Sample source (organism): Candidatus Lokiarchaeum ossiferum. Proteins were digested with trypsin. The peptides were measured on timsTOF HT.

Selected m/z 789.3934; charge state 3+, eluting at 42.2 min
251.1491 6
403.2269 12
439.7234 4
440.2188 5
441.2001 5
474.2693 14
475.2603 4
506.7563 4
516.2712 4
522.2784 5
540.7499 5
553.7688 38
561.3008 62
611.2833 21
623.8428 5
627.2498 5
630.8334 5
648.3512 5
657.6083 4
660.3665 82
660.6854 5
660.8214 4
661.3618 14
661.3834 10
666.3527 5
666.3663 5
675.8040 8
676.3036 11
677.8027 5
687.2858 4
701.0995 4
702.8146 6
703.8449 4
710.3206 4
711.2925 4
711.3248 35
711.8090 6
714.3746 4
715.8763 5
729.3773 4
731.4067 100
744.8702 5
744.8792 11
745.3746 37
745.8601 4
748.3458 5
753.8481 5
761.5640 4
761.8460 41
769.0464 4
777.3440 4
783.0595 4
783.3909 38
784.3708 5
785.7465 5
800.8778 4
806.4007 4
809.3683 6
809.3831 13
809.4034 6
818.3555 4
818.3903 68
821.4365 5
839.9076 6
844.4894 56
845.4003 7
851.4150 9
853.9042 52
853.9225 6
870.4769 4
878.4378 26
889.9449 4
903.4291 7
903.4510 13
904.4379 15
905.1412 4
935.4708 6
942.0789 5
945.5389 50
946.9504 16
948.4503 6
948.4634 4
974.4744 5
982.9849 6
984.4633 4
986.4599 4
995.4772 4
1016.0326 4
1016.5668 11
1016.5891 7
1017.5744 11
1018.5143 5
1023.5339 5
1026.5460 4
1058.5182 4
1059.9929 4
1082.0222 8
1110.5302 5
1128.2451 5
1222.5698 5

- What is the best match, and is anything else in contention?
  {"IHKGETPDPMDEATLAVSAAQGK": "confident"}

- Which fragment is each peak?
  - 251.1491: b2+
- 403.2269: y4+
- 439.7234: b8++
- 474.2693: y5+
- 553.7688: b10++
- 561.3008: y6+
- 611.2833: b11++
- 630.8334: y13++
- 648.3512: b6-H2O+
- 660.3665: y7+
- 666.3527: b6+
- 675.8040: b12++
- 676.3036: b12++ M+1
- 702.8146: b13-NH3++
- 711.3248: b13++
- 714.3746: y8-NH3+
- 731.4067: y8+
- 744.8702: y15++
- 761.8460: b14++
- 783.3909: precursor-H2O+++
- 809.3831: b15-H2O++
- 818.3903: b15++
- 844.4894: y9+
- 845.4003: b16-NH3++
- 853.9042: b16++
- 878.4378: b8+
- 903.4510: b17++
- 945.5389: y10+
- 946.9504: b18++
- 1016.5668: y11+
- 1017.5744: y11+ M+1
- 1058.5182: y21++
- 1082.0222: b21++
- 1110.5302: b22++

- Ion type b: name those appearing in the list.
  b2, b6, b8, b10, b11, b12, b13, b14, b15, b16, b17, b18, b21 and b22.